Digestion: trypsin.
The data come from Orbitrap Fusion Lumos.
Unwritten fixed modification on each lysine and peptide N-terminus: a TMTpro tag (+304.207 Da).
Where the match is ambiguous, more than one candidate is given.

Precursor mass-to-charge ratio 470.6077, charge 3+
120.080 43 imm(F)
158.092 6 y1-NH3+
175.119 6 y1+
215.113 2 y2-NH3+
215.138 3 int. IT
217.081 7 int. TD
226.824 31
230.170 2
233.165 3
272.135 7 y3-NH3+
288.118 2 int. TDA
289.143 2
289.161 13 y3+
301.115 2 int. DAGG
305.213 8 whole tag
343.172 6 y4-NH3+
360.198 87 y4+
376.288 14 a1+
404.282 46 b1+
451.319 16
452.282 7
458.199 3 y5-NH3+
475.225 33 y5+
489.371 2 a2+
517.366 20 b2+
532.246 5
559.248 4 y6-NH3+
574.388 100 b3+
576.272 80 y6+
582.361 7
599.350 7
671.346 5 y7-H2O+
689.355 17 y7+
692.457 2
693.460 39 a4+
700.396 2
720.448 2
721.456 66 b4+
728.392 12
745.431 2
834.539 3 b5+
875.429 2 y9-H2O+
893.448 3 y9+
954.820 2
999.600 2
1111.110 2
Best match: VLGFITDAGGR, near certain, 99%
Monoisotopic mass: 1408.7999 Da; Bonds covered: 9 of 10; Residues whose order the peaks leave open: none